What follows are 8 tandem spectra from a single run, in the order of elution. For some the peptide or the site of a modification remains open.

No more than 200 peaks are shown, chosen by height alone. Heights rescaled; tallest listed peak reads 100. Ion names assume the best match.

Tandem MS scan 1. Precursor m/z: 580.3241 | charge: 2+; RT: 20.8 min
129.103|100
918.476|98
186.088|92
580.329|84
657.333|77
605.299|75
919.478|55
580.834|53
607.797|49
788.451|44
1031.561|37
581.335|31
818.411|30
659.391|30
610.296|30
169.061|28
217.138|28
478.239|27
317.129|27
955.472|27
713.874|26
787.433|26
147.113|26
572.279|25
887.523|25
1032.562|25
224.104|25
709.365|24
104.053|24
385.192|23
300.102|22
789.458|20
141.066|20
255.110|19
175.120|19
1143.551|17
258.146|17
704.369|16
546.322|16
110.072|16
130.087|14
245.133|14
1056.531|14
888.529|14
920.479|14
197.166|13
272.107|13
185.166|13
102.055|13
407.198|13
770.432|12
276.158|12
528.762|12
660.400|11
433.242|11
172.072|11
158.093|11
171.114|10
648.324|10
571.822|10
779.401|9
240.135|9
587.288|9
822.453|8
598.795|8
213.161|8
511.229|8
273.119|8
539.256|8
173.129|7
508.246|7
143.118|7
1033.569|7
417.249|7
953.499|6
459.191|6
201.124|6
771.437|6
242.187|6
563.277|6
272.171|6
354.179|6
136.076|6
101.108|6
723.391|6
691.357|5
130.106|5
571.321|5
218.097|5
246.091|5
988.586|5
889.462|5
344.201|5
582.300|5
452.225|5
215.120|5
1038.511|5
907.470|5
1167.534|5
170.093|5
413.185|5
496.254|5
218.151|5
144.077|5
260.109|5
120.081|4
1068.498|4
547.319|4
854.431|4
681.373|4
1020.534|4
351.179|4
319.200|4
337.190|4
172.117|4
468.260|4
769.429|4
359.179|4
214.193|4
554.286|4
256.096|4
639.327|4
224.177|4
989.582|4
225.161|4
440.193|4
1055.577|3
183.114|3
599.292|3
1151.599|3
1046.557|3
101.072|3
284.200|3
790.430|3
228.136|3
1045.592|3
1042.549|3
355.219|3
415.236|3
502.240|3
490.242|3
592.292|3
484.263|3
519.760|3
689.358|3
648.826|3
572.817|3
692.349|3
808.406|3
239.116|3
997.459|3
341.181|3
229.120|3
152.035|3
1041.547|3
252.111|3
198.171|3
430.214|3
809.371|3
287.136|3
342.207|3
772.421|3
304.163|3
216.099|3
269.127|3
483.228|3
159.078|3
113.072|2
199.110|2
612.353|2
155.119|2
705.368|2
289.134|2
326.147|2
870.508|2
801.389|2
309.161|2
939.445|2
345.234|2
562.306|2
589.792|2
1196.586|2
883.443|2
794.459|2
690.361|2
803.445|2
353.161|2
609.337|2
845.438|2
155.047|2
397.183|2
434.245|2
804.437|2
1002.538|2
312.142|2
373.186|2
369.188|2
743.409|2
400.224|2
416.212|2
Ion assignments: 147.11 = y1 +K, 218.15 = y2 +A, 319.20 = y3 +T, 433.24 = y4 +N, 546.32 = y5 +L, 788.45 = y7 +EL, 887.52 = y8 +V, 1045.59 = y10 +GT, 172.07 = b2 +NG, 273.12 = b3 +T, 129.10 = y1-18, 130.09 = y1-17, 201.12 = y2-17, 415.24 = y4-18, 416.21 = y4-17, 870.51 = y8-17, 155.05 = b2-17, 255.11 = b3-18, 256.10 = b3-17, 354.18 = b4-18, 483.23 = b5-18, 144.08 = a2, 571.32 = parent-18(2+), 101.11 = Imm-K, 102.06 = Imm-E, 130.11 = y1-18 13C, 434.25 = y4 13C, 789.46 = y7 13C, 888.53 = y8 13C
Peptide matches: {"NGTVELLNTAK": "tentative", "NGTVEILNTAK": "tentative"}
Likely also present: KIMQLEIER (2+, m/z 580.33): 175.12 = y1, 242.19 = b2, 304.16 = y2, 417.25 = y3, 787.43 = y6, 918.48 = y7, 1031.56 = y8

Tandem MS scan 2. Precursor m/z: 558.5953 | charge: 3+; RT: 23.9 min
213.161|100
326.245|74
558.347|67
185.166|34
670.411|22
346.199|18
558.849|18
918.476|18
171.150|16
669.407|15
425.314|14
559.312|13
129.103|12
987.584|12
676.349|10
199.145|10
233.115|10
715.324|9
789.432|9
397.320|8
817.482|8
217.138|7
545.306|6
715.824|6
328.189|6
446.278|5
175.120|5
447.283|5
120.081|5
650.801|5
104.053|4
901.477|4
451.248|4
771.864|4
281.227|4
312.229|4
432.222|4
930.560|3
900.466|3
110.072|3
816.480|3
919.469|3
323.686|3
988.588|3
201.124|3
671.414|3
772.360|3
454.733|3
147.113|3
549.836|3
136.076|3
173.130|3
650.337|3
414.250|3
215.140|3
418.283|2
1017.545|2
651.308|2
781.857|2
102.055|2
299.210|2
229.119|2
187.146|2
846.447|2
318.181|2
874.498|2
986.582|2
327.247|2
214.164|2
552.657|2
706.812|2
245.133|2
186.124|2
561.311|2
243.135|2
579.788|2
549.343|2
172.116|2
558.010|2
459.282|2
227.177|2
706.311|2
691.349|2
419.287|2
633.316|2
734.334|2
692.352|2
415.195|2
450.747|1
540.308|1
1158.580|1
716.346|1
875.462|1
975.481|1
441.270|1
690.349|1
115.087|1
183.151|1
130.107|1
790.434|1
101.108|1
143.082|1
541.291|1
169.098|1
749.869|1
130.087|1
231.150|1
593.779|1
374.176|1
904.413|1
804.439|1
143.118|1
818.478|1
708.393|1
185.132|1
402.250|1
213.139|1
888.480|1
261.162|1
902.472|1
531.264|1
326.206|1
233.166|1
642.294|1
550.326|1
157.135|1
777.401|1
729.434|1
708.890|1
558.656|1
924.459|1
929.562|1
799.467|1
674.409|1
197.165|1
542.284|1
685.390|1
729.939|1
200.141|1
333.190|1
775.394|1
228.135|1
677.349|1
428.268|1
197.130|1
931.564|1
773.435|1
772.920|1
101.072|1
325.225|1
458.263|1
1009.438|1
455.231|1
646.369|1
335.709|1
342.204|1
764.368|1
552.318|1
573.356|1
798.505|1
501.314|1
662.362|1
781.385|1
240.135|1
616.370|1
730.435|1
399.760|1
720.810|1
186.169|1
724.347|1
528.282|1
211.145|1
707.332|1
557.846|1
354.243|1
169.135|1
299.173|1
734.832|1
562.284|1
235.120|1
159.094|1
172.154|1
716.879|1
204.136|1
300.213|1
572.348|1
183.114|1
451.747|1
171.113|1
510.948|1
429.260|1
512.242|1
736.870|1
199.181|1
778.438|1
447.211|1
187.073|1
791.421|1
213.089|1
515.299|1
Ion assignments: 175.12 = y1 +R, 646.37 = y5, 323.69 = y5(2+), 454.73 = y7(2+) +FD, 512.24 = y8(2+) +D, 593.78 = y9(2+) +Y, 650.80 = y10(2+) +N, 715.32 = y11(2+) +E, 771.86 = y12(2+) +L, 245.13 = b2 +ML, 374.18 = b3 +E, 706.81 = b11(2+), 706.31 = y11-18(2+), 217.14 = a2, 102.06 = Imm-E, 104.05 = Imm-M, 120.08 = Imm-F, 136.08 = Imm-Y, 455.23 = y7(2+) 13C, 651.31 = y10(2+) 13C, 715.82 = y11(2+) 13C, 772.36 = y12(2+) 13C
Peptide matches: {"MLENYDFDERVSR": "fairly confident"}
Likely also present: KGLFPAVGAVR (2+, m/z 557.84): 186.12 = b2, 299.21 = b3, 402.25 = y4, 446.28 = b4, 501.31 = y5, 669.41 = y7, 816.48 = y8, 929.56 = y9, 986.58 = y10

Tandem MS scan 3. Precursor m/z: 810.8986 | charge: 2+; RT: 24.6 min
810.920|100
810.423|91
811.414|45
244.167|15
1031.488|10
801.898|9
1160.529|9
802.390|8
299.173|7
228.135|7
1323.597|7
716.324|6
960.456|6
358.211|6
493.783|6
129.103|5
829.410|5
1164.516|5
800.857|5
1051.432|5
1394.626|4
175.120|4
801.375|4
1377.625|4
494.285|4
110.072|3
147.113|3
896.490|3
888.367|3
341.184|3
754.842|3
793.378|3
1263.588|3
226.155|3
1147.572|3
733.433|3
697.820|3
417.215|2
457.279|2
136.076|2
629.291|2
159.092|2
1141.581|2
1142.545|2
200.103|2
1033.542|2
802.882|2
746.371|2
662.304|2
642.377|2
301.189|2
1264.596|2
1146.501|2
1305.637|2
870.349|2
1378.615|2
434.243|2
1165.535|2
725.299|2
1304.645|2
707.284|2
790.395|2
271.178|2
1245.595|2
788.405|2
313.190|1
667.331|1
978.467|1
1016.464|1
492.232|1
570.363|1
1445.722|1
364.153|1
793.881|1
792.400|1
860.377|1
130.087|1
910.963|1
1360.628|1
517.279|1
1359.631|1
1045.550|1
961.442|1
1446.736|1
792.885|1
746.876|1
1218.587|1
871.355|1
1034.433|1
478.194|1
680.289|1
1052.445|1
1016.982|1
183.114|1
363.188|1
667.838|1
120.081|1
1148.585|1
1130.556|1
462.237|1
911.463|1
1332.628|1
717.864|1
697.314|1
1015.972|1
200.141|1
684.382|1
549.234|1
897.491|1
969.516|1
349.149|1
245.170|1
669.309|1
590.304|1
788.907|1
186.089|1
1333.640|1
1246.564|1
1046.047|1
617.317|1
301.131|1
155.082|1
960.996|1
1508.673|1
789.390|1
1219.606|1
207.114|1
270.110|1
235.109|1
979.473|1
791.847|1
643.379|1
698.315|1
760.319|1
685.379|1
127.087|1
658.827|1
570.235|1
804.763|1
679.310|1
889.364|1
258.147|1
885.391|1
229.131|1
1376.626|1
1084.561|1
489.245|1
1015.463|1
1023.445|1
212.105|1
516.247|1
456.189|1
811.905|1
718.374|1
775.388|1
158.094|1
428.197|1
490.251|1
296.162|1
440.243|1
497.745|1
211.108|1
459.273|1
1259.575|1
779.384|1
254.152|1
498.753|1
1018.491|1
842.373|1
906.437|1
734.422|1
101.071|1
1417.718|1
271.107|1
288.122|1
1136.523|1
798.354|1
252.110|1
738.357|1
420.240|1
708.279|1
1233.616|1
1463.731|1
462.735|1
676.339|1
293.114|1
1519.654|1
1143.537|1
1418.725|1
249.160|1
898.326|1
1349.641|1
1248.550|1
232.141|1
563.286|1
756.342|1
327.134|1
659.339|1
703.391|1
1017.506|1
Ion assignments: 147.11 = y1 +K, 244.17 = y2 +P, 358.21 = y3 +N, 457.28 = y4 +V, 570.36 = y5 +I, 733.43 = y6 +Y, 896.49 = y7 +Y, 1033.54 = y8 +H, 517.28 = y8(2+), 717.86 = y11(2+) +TWN, 746.37 = y12(2+) +G, 288.12 = b3 +EGT, 725.30 = b6 +WNH, 888.37 = b7 +Y, 1051.43 = b8 +Y, 1164.52 = b9 +I, 1263.59 = b10 +V, 1377.63 = b11 +N, 129.10 = y1-18, 130.09 = y1-17, 226.16 = y2-18, 341.18 = y3-17, 1130.56 = y9-17, 658.83 = y10-17(2+), 270.11 = b3-18, 456.19 = b4-18, 570.24 = b5-18, 707.28 = b6-18, 708.28 = b6-17, 870.35 = b7-18, 1146.50 = b9-18, 1246.56 = b10-17, 1359.63 = b11-18, 860.38 = a7, 1136.52 = a9, 1349.64 = a11, 801.90 = parent-18(2+), 802.39 = parent-17(2+), 110.07 = Imm-H, 136.08 = Imm-Y, 159.09 = Imm-W, 245.17 = y2 13C, 746.88 = y12(2+) 13C, 871.36 = b7-18 13C, 889.36 = b7 13C, 897.49 = y7 13C, 1052.45 = b8 13C, 1264.60 = b10 13C, 1360.63 = b11-18 13C
Peptide matches: {"EGTWNHYYIVNPK": "confident"}
Likely also present: INAYEAMLSHESEK (2+, m/z 811.38): 228.14 = b2, 299.17 = b3, 363.19 = y3, 462.24 = b4, 492.23 = y4, 629.29 = y5, 716.32 = y6, 829.41 = y7, 906.44 = b8, 1031.49 = y9, 1160.53 = y10, 1259.58 = b11, 1323.60 = y11, 1394.63 = y12, 1508.67 = y13

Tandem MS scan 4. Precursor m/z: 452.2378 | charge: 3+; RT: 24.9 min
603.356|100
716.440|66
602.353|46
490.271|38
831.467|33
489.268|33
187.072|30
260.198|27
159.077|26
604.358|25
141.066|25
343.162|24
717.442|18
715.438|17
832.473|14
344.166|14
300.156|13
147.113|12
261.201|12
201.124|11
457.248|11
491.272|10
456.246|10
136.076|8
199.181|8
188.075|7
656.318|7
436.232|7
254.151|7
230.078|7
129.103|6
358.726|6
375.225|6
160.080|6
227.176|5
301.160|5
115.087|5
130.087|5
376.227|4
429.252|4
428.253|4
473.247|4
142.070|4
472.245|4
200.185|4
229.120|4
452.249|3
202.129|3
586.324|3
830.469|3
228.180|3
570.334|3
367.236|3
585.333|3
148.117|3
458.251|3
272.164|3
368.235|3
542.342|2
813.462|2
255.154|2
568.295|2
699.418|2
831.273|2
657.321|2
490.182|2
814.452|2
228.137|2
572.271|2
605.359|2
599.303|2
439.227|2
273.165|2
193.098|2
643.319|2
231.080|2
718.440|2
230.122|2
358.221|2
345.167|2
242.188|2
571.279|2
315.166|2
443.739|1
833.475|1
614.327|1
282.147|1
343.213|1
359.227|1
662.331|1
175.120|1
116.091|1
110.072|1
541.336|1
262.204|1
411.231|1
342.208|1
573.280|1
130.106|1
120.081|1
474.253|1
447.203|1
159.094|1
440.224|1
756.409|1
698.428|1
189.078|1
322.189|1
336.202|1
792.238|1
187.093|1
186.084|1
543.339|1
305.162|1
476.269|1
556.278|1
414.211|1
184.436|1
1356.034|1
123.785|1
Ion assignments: 175.12 = y1 +R, 322.19 = y2 +F, 436.23 = y3 +N, 656.32 = y5 +GY, 414.21 = b3 +YLH, 756.41 = b7, 305.16 = y2-17, 568.30 = b5-18, 110.07 = Imm-H, 120.08 = Imm-F, 136.08 = Imm-Y, 657.32 = y5 13C
Peptide matches: {"YLHTALGYNFR": "fairly confident"}
Likely also present: ADILNDIK (2+, m/z 451.26): 147.11 = y1, 187.07 = b2, 260.20 = y2, 300.16 = b3, 375.23 = y3, 489.27 = y4, 602.35 = y5, 715.44 = y6, 830.47 = y7

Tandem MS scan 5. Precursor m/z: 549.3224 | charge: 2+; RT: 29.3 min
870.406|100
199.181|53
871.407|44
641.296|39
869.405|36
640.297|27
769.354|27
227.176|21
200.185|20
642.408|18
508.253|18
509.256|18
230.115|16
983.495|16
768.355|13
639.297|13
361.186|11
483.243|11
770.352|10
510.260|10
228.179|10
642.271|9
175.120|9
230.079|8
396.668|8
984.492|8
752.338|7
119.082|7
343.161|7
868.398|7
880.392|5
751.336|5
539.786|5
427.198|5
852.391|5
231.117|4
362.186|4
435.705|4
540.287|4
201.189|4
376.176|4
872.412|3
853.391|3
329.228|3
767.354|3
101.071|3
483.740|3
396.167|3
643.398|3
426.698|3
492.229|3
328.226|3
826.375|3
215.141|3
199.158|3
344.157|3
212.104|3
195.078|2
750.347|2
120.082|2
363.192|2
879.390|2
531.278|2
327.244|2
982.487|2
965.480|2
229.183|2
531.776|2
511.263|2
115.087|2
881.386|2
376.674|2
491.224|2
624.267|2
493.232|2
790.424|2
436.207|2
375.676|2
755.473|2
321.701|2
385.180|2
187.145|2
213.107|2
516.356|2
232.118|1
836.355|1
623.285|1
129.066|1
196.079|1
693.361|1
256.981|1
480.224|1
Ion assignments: 175.12 = y1 +R, 321.70 = y6(2+), 755.47 = y7 +I, 230.08 = b2 +DN, 343.16 = b3 +L
Peptide matches: {"DNLIPLGVTR": "fairly confident"}
Likely also present: LLTQMFGER (2+, m/z 547.79): 227.18 = b2, 328.23 = b3, 361.19 = y3, 508.25 = y4, 639.30 = y5, 767.35 = y6, 868.40 = y7

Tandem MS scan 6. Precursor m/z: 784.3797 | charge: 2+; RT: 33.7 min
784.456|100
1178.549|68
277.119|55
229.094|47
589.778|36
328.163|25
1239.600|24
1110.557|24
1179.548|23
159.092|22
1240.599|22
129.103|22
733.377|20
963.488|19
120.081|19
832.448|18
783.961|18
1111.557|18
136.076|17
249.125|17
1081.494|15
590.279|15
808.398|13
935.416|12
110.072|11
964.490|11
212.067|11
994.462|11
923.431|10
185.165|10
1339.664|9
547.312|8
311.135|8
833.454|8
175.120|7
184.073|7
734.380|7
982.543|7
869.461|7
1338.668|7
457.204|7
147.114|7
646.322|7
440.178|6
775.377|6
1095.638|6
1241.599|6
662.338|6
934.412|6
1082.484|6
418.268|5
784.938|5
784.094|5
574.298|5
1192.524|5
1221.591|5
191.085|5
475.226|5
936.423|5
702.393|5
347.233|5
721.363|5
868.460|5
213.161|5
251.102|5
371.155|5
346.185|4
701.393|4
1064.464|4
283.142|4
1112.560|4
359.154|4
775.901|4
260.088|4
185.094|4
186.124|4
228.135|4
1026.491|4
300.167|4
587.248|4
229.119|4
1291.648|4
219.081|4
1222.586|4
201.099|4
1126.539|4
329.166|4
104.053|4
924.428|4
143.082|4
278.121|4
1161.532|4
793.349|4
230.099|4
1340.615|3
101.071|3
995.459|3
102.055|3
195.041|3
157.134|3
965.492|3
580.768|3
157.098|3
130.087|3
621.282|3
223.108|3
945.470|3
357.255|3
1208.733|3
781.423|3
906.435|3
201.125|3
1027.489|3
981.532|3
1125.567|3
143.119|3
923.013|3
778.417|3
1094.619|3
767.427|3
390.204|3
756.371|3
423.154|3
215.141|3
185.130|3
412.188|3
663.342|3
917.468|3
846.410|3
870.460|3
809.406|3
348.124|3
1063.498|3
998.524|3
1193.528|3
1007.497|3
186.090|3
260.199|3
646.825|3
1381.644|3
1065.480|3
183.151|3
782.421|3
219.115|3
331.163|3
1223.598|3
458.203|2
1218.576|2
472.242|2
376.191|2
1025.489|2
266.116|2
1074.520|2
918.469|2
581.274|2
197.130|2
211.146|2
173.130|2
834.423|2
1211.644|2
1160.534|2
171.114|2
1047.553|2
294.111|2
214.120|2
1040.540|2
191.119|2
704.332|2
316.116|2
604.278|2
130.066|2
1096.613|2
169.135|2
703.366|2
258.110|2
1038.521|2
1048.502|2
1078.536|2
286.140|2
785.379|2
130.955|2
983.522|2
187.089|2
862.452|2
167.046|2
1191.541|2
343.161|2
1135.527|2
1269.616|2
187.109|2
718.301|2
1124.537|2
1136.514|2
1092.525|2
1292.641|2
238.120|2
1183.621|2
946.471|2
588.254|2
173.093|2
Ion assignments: 175.12 = y1 +R, 346.19 = y3 +GN, 475.23 = y4 +E, 721.36 = y6 +FV, 808.40 = y7 +S, 923.43 = y8 +D, 1081.49 = y10 +SA, 1178.55 = y11 +P, 589.78 = y11(2+), 1291.65 = y12 +I, 646.32 = y12(2+), 277.12 = b2 +FE, 390.20 = b3 +I, 994.46 = b9, 704.33 = y6-17, 1063.50 = y10-18, 1064.46 = y10-17, 1160.53 = y11-18, 1161.53 = y11-17, 580.77 = y11-18(2+), 249.13 = a2, 775.38 = parent-18(2+), 286.14 = internal VEG, 371.16 = internal PSAD, 376.19 = internal FVE, 102.06 = Imm-E, 120.08 = Imm-F, 278.12 = b2 13C, 581.27 = y11-18(2+) 13C, 590.28 = y11(2+) 13C, 646.83 = y12(2+) 13C, 809.41 = y7 13C, 924.43 = y8 13C, 995.46 = b9 13C, 1179.55 = y11 13C, 1292.64 = y12 13C
Peptide matches: {"FEIPSADSFVEGNR": "confident"}
Likely also present: NNVEFMVADEASLK (2+, m/z 783.88): 147.11 = y1, 229.09 = b2, 260.20 = y2, 328.16 = b3, 347.23 = y3, 418.27 = y4, 457.20 = b4, 547.31 = y5, 604.28 = b5, 662.34 = y6, 733.38 = y7, 832.45 = y8, 963.49 = y9, 1110.56 = y10, 1239.60 = y11, 1338.67 = y12

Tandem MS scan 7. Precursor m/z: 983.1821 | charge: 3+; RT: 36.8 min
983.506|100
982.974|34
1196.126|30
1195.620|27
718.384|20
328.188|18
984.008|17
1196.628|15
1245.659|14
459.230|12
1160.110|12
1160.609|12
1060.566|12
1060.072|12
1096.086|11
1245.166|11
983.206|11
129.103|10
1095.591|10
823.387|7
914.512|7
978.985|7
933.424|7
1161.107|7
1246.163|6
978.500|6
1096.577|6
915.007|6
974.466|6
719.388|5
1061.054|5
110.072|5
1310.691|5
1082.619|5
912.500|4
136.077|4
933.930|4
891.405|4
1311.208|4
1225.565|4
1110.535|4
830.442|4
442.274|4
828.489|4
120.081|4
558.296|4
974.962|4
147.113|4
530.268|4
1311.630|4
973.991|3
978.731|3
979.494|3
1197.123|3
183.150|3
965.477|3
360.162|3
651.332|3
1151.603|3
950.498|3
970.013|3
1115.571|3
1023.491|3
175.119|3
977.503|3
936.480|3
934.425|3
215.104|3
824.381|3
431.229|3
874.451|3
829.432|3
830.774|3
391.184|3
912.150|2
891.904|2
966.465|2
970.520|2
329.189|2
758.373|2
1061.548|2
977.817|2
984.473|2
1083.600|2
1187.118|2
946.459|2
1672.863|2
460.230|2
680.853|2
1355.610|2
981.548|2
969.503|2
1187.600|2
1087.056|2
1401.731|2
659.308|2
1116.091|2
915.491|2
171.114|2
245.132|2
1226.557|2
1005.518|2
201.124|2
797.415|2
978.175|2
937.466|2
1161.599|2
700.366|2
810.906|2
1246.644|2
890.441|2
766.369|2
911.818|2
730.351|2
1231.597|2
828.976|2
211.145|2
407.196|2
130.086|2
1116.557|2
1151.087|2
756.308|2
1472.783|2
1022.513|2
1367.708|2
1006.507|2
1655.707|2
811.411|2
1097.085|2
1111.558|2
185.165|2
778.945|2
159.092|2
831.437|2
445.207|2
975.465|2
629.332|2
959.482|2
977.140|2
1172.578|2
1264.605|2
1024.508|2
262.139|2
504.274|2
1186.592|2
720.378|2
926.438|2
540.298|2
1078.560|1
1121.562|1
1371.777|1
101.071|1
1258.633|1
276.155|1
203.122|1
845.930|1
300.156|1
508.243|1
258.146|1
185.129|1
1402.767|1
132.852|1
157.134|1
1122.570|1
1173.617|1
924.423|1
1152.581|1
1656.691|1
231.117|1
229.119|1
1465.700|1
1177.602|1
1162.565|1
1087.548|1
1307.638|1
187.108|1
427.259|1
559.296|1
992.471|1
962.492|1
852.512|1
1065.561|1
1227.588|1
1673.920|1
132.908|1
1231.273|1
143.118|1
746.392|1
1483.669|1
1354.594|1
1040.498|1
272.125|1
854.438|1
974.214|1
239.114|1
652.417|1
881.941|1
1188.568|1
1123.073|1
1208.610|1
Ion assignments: 147.11 = y1 +K, 276.16 = y2 +E, 407.20 = y3 +M, 508.24 = y4 +T, 718.38 = y6 +PL, 1371.78 = y12, 778.95 = y14(2+) +GK, 828.49 = y15(2+) +V, 914.51 = y17(2+) +GD, 1060.07 = y19(2+) +YQ, 1095.59 = y20(2+) +A, 1160.11 = y21(2+) +E, 1195.62 = y22(2+) +A, 1245.17 = y23(2+) +V, 1310.69 = y24(2+) +M, 911.82 = y25(3+) +L, 215.10 = b2 +VD, 328.19 = b3 +L, 459.23 = b4 +M, 558.30 = b5 +V, 629.33 = b6 +A, 758.37 = b7 +E, 829.43 = b8 +A, 992.47 = b9 +Y, 1115.57 = b21(2+), 129.10 = y1-18, 130.09 = y1-17, 258.15 = y2-18, 700.37 = y6-18, 970.01 = y18-17(2+), 1087.06 = y20-17(2+), 1151.09 = y21-18(2+), 1151.60 = y21-17(2+), 1187.12 = y22-17(2+), 540.30 = b5-18, 974.47 = b9-18, 187.11 = a2, 977.50 = parent-17(3+), 143.12 = internal VA-28, 171.11 = internal VA, 183.15 = internal PL-28, 201.12 = internal DL-28, 203.12 = internal MV-28, 211.15 = internal PL, 229.12 = internal DL, 231.12 = internal MV, 245.13 = internal LM, 272.13 = internal AEA, 300.16 = internal VAE, 360.16 = internal DLM, 101.07 = Imm-Q, 136.08 = Imm-Y, 329.19 = b3 13C, 460.23 = b4 13C, 559.30 = b5 13C, 719.39 = y6 13C, 912.15 = y25(3+) 13C, 915.01 = y17(2+) 13C, 970.52 = y18-17(2+) 13C, 975.47 = b9-18 13C, 1060.57 = y19(2+) 13C, 1087.55 = y20-17(2+) 13C, 1096.09 = y20(2+) 13C, 1160.61 = y21(2+) 13C, 1161.11 = y21(2+) 13C2, 1161.60 = y21(2+) 13C3, 1196.13 = y22(2+) 13C, 1196.63 = y22(2+) 13C2, 1197.12 = y22(2+) 13C3, 1245.66 = y23(2+) 13C, 1246.16 = y23(2+) 13C2
Peptide matches: {"VDLMVAEAYQGDVGKGIVRIDPLTMEK": "confident"}

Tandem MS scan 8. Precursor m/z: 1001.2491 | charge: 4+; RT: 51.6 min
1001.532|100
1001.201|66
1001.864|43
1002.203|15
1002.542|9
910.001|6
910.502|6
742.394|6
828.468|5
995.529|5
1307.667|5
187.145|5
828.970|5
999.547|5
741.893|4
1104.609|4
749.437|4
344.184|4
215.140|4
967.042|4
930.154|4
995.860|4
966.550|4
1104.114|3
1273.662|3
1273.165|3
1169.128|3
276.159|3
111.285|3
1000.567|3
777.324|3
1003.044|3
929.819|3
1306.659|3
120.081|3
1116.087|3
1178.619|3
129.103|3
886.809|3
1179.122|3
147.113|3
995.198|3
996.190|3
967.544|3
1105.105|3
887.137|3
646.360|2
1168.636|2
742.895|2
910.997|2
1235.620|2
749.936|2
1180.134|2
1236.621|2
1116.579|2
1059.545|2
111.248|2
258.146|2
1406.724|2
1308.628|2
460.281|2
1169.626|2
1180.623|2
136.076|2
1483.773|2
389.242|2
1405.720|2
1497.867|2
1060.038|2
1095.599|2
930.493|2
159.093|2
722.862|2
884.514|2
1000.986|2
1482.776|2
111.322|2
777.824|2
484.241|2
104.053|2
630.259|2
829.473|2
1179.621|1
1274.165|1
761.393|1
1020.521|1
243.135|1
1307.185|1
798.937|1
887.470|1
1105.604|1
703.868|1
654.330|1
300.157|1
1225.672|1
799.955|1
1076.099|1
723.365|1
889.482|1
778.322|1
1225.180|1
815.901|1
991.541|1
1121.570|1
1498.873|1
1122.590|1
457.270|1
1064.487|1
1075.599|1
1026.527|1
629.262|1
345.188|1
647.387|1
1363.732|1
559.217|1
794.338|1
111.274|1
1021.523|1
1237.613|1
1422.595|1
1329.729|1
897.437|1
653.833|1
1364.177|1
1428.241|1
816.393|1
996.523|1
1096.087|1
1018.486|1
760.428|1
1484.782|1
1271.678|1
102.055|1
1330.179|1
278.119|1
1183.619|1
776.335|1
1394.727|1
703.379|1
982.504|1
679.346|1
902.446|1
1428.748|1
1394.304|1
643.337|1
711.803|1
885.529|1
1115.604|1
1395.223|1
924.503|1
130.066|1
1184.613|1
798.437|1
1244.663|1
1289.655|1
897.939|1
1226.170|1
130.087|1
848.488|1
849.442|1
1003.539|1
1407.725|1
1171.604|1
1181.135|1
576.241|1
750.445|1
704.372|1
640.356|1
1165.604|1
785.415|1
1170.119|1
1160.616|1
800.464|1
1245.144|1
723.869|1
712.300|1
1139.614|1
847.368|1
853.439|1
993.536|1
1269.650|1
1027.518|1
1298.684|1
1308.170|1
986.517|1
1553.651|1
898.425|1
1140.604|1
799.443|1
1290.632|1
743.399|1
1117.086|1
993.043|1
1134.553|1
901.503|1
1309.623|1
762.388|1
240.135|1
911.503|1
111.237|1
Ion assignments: 147.11 = y1 +K, 276.16 = y2 +E, 389.24 = y3 +L, 460.28 = y4 +A, 1497.87 = y13, 749.44 = y13(2+), 799.96 = y14(2+) +T, 828.47 = y15(2+) +G, 910.00 = y16(2+) +Y, 966.55 = y17(2+) +L, 1075.60 = y19(2+) +FA, 1104.11 = y20(2+) +G, 1168.64 = y21(2+) +E, 1225.18 = y22(2+) +L, 576.24 = b6, 794.34 = b8 +AF, 1064.49 = b11 +GNV, 1422.60 = b14 +DEN, 1553.65 = b15 +M, 129.10 = y1-18, 130.09 = y1-17, 258.15 = y2-18, 901.50 = y16-17(2+), 993.04 = y18-18(2+), 1095.60 = y20-17(2+), 559.22 = b6-17, 629.26 = b7-18, 630.26 = b7-17, 776.34 = b8-18, 777.32 = b8-17, 102.06 = a1, 300.16 = internal LEG, 104.05 = Imm-M, 120.08 = Imm-F, 136.08 = Imm-Y, 749.94 = y13(2+) 13C, 750.45 = y13(2+) 13C2, 778.32 = b8-17 13C, 828.97 = y15(2+) 13C, 829.47 = y15(2+) 13C2, 910.50 = y16(2+) 13C, 911.00 = y16(2+) 13C2, 911.50 = y16(2+) 13C3, 993.54 = y18-18(2+) 13C, 1076.10 = y19(2+) 13C, 1104.61 = y20(2+) 13C, 1105.11 = y20(2+) 13C2, 1105.60 = y20(2+) 13C3, 1169.13 = y21(2+) 13C, 1169.63 = y21(2+) 13C2, 1170.12 = y21(2+) 13C3, 1225.67 = y22(2+) 13C, 1226.17 = y22(2+) 13C2, 1498.87 = y13 13C
Peptide matches: {"EGNFGAAFGNVDENMLEGFALYGTPEEVVEKVKALEK": "fairly confident"}

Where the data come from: Species listed for the study: Nitratidesulfovibrio vulgaris str. Hildenborough and Methanococcus maripaludis S2. Conditions of this sample: material: whole cells; medium: CCMA medium, anaerobic, 37 °C; time: stationary phase. The proteins underwent trypsin digestion. Instrument = Orbitrap Exploris 480; fragmentation = HCD.